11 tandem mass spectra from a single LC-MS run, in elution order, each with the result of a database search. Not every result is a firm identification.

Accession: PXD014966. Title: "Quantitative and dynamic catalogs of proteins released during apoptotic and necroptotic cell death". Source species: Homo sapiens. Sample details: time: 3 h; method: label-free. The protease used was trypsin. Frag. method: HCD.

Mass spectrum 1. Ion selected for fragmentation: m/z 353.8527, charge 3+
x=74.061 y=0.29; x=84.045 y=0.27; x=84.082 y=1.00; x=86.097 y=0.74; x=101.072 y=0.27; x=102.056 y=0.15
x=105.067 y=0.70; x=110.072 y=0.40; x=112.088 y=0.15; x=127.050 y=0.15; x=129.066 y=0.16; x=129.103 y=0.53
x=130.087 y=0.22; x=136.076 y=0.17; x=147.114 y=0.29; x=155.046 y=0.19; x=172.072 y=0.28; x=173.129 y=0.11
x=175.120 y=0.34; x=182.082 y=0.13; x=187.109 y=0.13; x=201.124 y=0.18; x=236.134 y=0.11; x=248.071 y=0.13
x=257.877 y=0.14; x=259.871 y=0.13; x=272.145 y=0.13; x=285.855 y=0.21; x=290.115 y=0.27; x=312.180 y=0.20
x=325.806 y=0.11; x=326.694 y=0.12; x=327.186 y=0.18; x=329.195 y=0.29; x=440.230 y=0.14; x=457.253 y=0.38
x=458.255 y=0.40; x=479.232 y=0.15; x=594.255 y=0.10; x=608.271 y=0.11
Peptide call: KTEGTPNQGK
How sure: tentative, 60%
Other contenders: none close
Measured neutral mass: 1058.536 Da
Marked peaks: 74.061 y1++, 84.045 imm E-H2O, 84.082 imm K-NH3, 101.072 imm Q, 102.056 imm E, 129.103 y1-H2O, 130.087 y1-NH3, 147.114 y1, 187.109 y2-NH3, 272.145 y5++

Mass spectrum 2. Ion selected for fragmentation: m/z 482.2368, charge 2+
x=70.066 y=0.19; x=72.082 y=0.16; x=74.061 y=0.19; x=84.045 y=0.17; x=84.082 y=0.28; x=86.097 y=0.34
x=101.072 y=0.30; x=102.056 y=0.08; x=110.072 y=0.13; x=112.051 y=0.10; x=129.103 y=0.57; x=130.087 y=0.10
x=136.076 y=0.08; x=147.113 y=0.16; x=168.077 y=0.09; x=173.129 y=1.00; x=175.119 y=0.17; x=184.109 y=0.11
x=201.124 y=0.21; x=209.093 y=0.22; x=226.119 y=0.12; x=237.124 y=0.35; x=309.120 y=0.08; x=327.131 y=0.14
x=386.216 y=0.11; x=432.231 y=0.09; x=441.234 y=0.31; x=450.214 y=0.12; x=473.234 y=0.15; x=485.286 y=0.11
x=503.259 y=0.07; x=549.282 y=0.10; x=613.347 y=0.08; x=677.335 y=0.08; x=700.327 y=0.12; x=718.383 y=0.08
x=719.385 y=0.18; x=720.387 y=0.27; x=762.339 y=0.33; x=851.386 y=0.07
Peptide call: QGTGAVQM(ox)R
How sure: confident, 99%
Other contenders: none close
Formula: C37H66N14O14S | Monoisotopic mass: 962.4604 Da | Protein: Rho GTPase-activating protein 15 (ARHGAP15, Q53QZ3) | Residues: 19-27 | Measured neutral mass: 962.459 Da
Marked peaks: 72.082 imm V, 74.061 imm T, 84.045 imm Q-NH3, 101.072 a1, 168.077 b2-H2O, 175.119 y1, 327.131 b4-NH3, 386.216 y3-CH4SO, 450.214 y3, 473.234 prec-H2O++, 485.286 y4-CH4SO, 549.282 y4, 677.335 y6

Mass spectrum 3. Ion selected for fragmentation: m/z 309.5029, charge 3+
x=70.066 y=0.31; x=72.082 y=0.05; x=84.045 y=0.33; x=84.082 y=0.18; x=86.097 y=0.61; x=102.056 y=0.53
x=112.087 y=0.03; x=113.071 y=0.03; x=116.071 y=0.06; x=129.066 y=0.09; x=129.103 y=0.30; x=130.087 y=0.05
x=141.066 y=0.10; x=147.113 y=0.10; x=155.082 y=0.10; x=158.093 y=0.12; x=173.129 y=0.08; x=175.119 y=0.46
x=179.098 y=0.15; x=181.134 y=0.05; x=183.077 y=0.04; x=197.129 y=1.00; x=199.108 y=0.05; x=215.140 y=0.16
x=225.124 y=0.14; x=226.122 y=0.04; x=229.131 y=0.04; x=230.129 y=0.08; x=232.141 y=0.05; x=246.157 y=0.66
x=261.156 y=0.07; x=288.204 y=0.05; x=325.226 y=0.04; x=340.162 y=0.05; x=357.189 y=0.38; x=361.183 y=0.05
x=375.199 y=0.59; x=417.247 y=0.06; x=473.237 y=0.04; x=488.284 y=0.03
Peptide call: none found
Measured neutral mass: 925.487 Da

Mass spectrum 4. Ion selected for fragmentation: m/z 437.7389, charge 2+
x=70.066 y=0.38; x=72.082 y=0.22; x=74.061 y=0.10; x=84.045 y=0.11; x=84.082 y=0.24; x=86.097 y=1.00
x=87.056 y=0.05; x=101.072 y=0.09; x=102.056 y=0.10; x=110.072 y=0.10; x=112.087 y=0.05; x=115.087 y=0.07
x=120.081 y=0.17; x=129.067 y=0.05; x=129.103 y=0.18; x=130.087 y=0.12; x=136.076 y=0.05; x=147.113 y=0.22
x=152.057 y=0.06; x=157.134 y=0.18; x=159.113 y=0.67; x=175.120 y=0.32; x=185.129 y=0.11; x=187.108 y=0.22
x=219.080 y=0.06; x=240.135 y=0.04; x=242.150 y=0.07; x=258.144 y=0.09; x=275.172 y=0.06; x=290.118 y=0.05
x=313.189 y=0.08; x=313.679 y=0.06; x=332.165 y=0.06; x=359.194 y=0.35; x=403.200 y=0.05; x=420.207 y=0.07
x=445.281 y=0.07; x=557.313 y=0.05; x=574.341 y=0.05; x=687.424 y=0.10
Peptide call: LAM(ox)AIPDK
How sure: confident, 99%
Other contenders: none close
Formula: C38H67N9O12S | Monoisotopic mass: 873.4630 Da | Protein: 1,4-alpha-glucan-branching enzyme (GBE1, Q04446) | Residues: 435-442 | Measured neutral mass: 873.463 Da
Marked peaks: 70.066 imm P, 84.082 imm K-NH3, 86.097 imm L/I, 129.103 y1-H2O, 130.087 y1-NH3, 147.113 y1, 157.134 a2, 185.129 b2, 219.080 int. AM(ox), 290.118 int. AM(ox)A, 332.165 b3, 359.194 y3, 403.200 b4

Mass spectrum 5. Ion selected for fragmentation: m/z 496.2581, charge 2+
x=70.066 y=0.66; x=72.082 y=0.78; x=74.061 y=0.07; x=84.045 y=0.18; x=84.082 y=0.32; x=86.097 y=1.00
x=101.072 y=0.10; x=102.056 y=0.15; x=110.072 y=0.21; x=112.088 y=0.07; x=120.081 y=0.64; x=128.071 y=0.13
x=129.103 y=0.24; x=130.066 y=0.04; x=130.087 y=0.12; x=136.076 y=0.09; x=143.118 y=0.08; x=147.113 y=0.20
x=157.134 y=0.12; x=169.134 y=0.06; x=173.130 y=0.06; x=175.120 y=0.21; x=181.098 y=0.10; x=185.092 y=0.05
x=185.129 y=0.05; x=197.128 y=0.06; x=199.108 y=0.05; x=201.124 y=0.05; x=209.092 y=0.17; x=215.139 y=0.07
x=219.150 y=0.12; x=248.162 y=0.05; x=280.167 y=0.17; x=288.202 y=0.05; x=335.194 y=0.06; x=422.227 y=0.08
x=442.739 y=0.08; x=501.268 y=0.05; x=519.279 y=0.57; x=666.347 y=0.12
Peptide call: EPVFPSSTK
How sure: confident, 99%
Other contenders: none close
Formula: C45H70N10O15 | Monoisotopic mass: 990.5022 Da | Protein: DNA excision repair protein ERCC-6-like (ERCC6L, Q2NKX8) | Residues: 733-741 | Measured neutral mass: 990.502 Da
Marked peaks: 70.066 imm P, 72.082 imm V, 74.061 imm T, 84.045 imm E-H2O, 84.082 imm K-NH3, 102.056 a1, 120.081 imm F, 129.103 y1-H2O, 130.087 y1-NH3, 147.113 y1, 169.134 int. PV-CO, 185.092 int. PS, 197.128 int. PV, 199.108 a2, 209.092 b2-H2O, 248.162 y2, 335.194 y3, 422.227 y4, 501.268 y5-H2O, 519.279 y5, 666.347 y6

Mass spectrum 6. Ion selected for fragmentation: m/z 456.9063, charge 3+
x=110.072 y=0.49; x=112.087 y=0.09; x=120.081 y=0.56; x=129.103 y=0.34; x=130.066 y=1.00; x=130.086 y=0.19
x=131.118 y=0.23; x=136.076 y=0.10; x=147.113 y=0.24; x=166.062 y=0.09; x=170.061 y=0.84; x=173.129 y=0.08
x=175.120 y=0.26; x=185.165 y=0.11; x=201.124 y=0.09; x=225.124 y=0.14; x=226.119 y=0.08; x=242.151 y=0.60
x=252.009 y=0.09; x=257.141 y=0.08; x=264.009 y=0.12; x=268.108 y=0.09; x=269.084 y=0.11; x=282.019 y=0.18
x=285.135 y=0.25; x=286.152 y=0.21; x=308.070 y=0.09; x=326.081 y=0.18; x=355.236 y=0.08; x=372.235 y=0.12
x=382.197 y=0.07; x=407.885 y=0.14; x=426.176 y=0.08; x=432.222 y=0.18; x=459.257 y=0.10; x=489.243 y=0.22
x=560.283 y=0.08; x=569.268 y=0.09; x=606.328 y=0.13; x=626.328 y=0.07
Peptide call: FHVELHFSPGAK
How sure: fairly confident, 90%
Other contenders: none close
Formula: C65H93N17O16 | Monoisotopic mass: 1367.6986 Da | Protein: Inositol hexakisphosphate and diphosphoinositol-pentakisphosphate kinase 2 (PPIP5K2, O43314) | Residues: 887-898 | Measured neutral mass: 1367.697 Da
Marked peaks: 110.072 imm H, 120.081 imm F, 129.103 y1-H2O, 130.086 y1-NH3, 147.113 y1, 201.124 y2-NH3, 226.119 int. PGA, 257.141 a2, 285.135 b2, 382.197 b6++, 407.885 y11+++, 459.257 y5, 606.328 y6, 626.328 b5

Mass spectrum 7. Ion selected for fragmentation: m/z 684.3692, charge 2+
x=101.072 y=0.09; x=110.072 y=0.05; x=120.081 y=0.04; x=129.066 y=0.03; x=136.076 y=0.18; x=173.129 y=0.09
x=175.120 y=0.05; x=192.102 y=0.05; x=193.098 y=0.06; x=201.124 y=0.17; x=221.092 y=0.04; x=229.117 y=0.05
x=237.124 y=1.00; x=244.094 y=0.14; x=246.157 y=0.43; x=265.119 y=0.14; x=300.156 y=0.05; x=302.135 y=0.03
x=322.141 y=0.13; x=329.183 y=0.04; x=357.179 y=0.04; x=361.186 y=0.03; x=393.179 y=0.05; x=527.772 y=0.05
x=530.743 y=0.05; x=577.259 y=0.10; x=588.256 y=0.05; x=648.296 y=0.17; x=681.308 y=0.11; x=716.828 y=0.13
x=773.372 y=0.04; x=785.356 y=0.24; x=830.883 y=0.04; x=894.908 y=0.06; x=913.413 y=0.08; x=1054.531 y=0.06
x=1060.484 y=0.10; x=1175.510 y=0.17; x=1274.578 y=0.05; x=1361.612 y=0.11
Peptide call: TVLPFVNTHPDK
How sure: tentative, 60%
Other contenders: none close
Measured neutral mass: 1366.724 Da
Marked peaks: 110.072 imm H, 120.081 imm F, 173.129 a2, 201.124 b2, 527.772 y9++, 1054.531 y9

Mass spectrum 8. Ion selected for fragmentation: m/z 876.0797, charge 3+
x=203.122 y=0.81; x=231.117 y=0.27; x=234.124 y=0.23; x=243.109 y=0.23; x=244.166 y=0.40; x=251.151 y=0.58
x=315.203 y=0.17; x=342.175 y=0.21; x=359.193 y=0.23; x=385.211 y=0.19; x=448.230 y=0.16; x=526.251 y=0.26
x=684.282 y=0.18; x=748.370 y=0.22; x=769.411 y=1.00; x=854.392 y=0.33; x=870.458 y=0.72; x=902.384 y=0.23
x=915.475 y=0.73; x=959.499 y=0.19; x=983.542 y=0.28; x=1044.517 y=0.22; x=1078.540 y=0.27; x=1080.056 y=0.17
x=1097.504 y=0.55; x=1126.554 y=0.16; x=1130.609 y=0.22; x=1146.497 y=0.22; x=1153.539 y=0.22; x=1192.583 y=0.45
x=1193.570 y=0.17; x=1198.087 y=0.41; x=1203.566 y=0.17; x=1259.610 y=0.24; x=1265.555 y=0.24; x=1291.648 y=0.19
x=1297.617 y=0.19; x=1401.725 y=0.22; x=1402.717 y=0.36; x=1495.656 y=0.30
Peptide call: IQNDC(cam)RDPPDYWTIHGLWPDK
How sure: tentative, 60%
Other contenders: none close
Measured neutral mass: 2625.217 Da
Marked peaks: 359.193 y3, 902.384 b7
Likely also present: SMLEVNYPMENGIVR, 2+, precursor 876.42. Ions: 915.475 y8, 1078.540 y9, 1192.583 y10, 1291.648 y11

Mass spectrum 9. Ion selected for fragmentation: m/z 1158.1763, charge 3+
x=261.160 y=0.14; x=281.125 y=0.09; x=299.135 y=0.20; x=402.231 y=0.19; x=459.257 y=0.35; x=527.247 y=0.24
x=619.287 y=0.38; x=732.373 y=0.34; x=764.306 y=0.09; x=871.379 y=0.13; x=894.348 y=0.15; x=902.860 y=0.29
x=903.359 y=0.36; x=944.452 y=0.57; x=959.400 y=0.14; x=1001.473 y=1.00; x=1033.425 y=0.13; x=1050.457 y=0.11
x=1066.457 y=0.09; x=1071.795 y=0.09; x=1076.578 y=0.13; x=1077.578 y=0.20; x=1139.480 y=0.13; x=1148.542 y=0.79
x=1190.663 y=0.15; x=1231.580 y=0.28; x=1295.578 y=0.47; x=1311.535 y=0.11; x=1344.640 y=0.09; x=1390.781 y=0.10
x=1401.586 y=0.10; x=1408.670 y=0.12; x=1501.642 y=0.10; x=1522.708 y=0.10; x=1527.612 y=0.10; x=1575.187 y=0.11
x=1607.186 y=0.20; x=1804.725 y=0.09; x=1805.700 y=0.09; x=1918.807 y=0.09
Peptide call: LFPNSLDQTDMHGDSEYNIM(ox)FGPDIC(cam)GPGTK
How sure: fairly confident, 90%
Other contenders: none close
Formula: C149H222N38O52S3 | Monoisotopic mass: 3471.5057 Da | Protein: Calreticulin (CALR, P27797) | Residues: 112-142 | Measured neutral mass: 3471.507 Da
Marked peaks: 261.160 b2, 281.125 int. PNS-H2O, 299.135 int. PNS, 402.231 y4, 459.257 y5, 527.247 int. PNSLD, 619.287 y6, 732.373 y7, 944.452 y9, 1001.473 y10, 1148.542 y11, 1231.580 y12-CH4SO, 1295.578 y12, 1408.670 y13, 1522.708 y14

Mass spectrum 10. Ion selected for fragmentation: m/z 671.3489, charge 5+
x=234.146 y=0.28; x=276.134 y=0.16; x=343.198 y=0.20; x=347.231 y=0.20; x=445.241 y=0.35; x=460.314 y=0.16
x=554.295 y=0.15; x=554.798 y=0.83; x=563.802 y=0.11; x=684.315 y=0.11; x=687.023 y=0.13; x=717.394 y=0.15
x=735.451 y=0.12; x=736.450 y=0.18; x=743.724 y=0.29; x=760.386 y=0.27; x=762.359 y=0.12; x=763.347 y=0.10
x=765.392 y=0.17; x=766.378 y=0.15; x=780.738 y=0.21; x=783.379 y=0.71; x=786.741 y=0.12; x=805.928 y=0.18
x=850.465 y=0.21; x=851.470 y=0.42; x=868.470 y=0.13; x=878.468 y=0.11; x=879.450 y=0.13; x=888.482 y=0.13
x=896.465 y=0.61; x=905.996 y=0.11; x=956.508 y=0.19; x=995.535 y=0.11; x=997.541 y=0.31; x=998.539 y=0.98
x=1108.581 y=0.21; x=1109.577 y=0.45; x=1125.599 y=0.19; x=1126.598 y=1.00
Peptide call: VIHDNFGIVEGLM(ox)TTVHAITATQKTVDGPSGK
How sure: fairly confident, 90%
Other contenders: none close
Formula: C146H238N40O48S | Monoisotopic mass: 3351.7133 Da | Protein: Glyceraldehyde-3-phosphate dehydrogenase (GAPDH, P04406) | Residues: 163-194 | Measured neutral mass: 3351.708 Da
Marked peaks: 445.241 y5, 687.023 y20+++, 743.724 y22+++, 760.386 y8, 783.379 b7, 786.741 y23+++, 805.928 y16++, 868.470 a8, 888.482 y9, 896.465 b8, 905.996 y18++, 956.508 y19++, 995.535 b9, 998.539 y10-H2O, 1109.577 b21-H2O++
Likely also present: TIQFDFQILSK, 2+, precursor 670.37. Ions: 234.146 y2, 343.198 b3, 347.231 y3, 460.314 y4, 850.465 y7, 997.541 y8, 1125.599 y9

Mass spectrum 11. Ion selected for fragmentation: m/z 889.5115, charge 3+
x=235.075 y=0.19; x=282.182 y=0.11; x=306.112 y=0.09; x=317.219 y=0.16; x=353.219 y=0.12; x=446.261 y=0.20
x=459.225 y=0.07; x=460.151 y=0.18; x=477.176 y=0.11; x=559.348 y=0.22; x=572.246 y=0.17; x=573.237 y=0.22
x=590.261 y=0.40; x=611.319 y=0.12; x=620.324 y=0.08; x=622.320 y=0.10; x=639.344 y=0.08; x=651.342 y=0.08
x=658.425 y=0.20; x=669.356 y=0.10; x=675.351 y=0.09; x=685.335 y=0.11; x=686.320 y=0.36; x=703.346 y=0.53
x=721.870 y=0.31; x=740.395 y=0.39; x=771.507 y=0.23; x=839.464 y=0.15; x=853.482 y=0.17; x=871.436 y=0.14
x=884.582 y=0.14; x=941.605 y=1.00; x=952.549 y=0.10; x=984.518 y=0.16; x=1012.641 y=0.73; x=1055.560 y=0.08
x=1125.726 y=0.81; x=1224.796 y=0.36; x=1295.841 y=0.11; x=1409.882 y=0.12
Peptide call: SM(ox)AGNIIPAIATTNAVIAGLIVLEGLK
How sure: confident, 99%
Other contenders: none close
Formula: C119H208N30O36S | Monoisotopic mass: 2665.5088 Da | Protein: SUMO-activating enzyme subunit 2 (UBA2, Q9UBT2) | Residues: 378-404 | Measured neutral mass: 2665.513 Da
Marked peaks: 235.075 b2, 282.182 int. IPA, 306.112 b3, 317.219 y3, 353.219 int. PAIA, 446.261 y4, 460.151 b5-NH3, 477.176 b5, 559.348 y5, 572.246 b6-H2O, 573.237 b6-NH3, 590.261 b6, 639.344 b7-CH4SO, 675.351 a7, 685.335 b7-H2O, 686.320 b7-NH3, 703.346 b7, 771.507 y7, 871.436 b9, 884.582 y8, 941.605 y9, 984.518 b10, 1012.641 y10, 1055.560 b11, 1125.726 y11, 1224.796 y12, 1295.841 y13, 1409.882 y14